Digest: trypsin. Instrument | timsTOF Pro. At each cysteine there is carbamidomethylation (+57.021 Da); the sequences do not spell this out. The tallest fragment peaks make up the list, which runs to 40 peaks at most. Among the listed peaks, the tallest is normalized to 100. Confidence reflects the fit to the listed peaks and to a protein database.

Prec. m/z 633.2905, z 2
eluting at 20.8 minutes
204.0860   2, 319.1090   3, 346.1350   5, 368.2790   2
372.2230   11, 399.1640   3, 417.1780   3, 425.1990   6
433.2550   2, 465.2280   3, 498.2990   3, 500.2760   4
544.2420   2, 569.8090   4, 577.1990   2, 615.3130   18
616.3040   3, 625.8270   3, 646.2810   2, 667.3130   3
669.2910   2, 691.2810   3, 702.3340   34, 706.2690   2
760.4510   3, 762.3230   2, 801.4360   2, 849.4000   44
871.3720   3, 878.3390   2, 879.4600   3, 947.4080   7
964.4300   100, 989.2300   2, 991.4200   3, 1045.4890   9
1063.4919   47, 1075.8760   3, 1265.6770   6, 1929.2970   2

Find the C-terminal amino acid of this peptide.
The residue is lysine (K).

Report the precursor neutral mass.
M = (m/z − 1.00728) × 2 = 1264.566 Da.

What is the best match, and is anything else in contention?
AMVDFSDQPAGK, 0.99

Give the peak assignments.
372.2230 = y4, 500.2760 = y5, 615.3130 = y6, 702.3340 = y7, 849.4000 = y8, 425.1990 = y8^2+, 964.4300 = y9, 1063.4919 = y10, 417.1780 = b4, 991.4200 = b9, 947.4080 = y9-17, 1045.4890 = y10-18, 399.1640 = b4-18